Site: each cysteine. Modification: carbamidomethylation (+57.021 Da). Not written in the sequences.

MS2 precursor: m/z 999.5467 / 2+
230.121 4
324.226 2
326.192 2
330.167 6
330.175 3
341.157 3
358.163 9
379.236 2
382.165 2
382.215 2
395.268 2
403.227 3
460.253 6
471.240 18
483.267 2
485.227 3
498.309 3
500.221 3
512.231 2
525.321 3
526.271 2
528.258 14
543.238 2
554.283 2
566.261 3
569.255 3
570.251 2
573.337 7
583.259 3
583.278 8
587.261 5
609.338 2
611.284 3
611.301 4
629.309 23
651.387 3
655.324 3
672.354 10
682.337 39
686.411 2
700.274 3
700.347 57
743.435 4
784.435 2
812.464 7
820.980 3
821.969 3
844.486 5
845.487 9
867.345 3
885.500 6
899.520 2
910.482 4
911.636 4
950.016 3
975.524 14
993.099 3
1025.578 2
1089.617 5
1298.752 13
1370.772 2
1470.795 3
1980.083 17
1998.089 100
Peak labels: 403.227: y3 +VER, 460.253: y4 +G, 573.337: y5 +L, 686.411: y6 +L, 743.435: y7 +G, 844.486: y8 +T, 975.524: y9 +M, 1298.752: y12 +PLL, 820.980: y16^2, 885.500: y17^2 +E, 950.016: y18^2 +E, 358.163: b3 +VEE, 471.240: b4 +L, 528.258: b5 +G, 629.309: b6 +T, 700.347: b7 +A, 910.482: b9 +PL, 812.464: y16-NH3^2, 611.301: b6-H2O, 682.337: b7-H2O, 330.167: a3, 672.354: a7, 1998.089: precursor, 324.226: int PLL
Candidate: VEELGTAPLLMTGLLGVER
Reliability: 0.99
Modified residues: none
Theoretical neutral mass: 1997.0867 Da
Precursor mass error: -3.9 ppm
Matched intensity: 73%
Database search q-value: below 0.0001
Protein's organism: Akkermansia muciniphila
Order not fixed by the main ion series: P8-L9, V17-R19

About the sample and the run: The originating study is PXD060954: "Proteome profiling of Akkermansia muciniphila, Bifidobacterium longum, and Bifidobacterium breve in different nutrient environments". The sample is from Akkermansia muciniphila ATCC BAA-835. Sample conditions: strain: ATCC BAA-835; treatment: monoculture; medium: BHI base medium; material: cell pellet; time: 24 h. Proteolytic enzyme: trypsin. These spectra were measured on timsTOF Pro.